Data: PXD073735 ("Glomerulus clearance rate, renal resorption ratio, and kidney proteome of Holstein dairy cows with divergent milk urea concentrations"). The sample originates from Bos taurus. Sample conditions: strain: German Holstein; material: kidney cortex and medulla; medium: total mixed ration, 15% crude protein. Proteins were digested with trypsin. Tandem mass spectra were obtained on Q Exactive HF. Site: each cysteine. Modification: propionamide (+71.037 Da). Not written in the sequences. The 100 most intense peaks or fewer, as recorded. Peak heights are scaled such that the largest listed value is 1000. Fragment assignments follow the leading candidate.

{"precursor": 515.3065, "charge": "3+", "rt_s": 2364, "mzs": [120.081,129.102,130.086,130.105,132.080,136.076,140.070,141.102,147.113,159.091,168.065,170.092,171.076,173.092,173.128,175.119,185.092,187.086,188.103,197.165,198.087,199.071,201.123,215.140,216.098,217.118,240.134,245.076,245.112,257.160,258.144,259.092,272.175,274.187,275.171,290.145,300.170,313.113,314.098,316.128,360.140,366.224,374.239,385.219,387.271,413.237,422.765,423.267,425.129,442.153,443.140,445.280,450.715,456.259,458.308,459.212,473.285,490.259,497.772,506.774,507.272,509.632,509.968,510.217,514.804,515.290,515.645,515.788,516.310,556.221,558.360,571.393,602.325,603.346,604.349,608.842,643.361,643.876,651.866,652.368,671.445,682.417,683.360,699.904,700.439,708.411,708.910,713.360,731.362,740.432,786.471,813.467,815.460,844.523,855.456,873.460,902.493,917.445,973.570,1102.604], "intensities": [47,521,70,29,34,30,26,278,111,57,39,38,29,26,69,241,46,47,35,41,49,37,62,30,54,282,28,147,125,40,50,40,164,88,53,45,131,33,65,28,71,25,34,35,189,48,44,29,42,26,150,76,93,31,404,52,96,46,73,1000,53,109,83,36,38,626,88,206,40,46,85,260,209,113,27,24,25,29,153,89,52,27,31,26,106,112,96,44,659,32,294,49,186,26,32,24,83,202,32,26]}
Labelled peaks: 147.113 y(1) +K, 275.171 y(2) +Q, 490.259 y(4) +NT, 603.346 y(5) +L, 366.224 y(6)²⁺ +K, 844.523 y(7) +I, 422.765 y(7)²⁺, 973.570 y(8) +E, 1102.604 y(9) +E, 651.866 y(11)²⁺ +SL, 708.411 y(12)²⁺ +L, 813.467 b(7), 129.102 y(1)-H2O, 130.086 y(1)-NH3, 257.160 y(2)-H2O, 258.144 y(2)-NH3, 643.361 y(11)-NH3²⁺, 699.904 y(12)-NH3²⁺, 683.360 b(6)-NH3, 509.632 parent-NH3³⁺, 130.105 y(1)-H2O 13C, 423.267 y(7)²⁺ 13C, 509.968 parent-NH3³⁺ 13C, 604.349 y(5) 13C, 652.368 y(11)²⁺ 13C, 708.910 y(12)²⁺ 13C
Sequence: KLSLEEIKLNTQK (confidence 90%)
Modified residues: none; Calculated monoisotopic mass: 1542.8981 Da; Explained intensity: 19%; Backbone bonds with an ion: 10 of 12; Stretches of unproven order: S3-L4, N10-T11
Likely also present: QSDELALVR, 2+, precursor 515.78. Ions: 175.119 y(1), 216.098 b(2), 274.187 y(2), 387.271 y(3), 458.308 y(4), 571.393 y(5), 700.439 y(6), 815.460 y(7), 902.493 y(8)